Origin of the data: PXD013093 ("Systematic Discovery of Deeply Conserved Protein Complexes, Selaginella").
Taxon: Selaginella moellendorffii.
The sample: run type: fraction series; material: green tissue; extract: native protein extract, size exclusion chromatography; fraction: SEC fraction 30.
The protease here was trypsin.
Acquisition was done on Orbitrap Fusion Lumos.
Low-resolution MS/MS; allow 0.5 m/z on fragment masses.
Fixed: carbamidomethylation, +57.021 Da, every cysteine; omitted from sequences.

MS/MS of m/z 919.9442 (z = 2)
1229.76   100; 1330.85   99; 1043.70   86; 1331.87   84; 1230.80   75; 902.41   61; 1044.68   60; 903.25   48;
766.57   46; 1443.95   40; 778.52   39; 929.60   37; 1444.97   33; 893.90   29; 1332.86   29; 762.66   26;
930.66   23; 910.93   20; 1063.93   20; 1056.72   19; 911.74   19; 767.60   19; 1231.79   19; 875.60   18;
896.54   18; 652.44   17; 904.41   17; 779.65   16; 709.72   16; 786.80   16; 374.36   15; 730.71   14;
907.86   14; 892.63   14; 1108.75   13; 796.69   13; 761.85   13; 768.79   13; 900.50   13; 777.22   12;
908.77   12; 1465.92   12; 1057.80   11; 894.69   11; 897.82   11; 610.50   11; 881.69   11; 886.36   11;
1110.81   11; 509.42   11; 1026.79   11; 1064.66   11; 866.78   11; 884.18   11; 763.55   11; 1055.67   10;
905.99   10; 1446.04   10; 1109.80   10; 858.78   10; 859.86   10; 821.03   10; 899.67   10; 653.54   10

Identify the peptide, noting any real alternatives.
GPLQLTWNYNYDAAGR [0.99]

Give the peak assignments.
374.36 = y4 | 509.42 = b5 | 610.50 = b6 | 652.44 = y6 | 653.54 = y6 M+1 | 766.57 = y7 | 767.60 = y7 M+1 | 786.80 = y13++ | 796.69 = b7 | 892.63 = b8-H2O | 929.60 = y8 | 930.66 = y8 M+1 | 1043.70 = y9 | 1044.68 = y9 M+1 | 1055.67 = b9-H2O | 1056.72 = b9-NH3 | 1057.80 = b9-NH3 M+1 | 1229.76 = y10 | 1230.80 = y10 M+1 | 1330.85 = y11 | 1331.87 = y11 M+1 | 1443.95 = y12 | 1444.97 = y12 M+1 | 1465.92 = b12

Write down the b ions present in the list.
b5, b6, b7 and b12.

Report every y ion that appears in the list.
y4, y6, y7, y8, y9, y10, y11, y12 and y13.

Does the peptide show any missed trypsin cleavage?
No missed cleavages.

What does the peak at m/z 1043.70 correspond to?
m/z 1043.70 is due to y9, that is, the last 9 residues (NYNYDAAGR), charge 1+.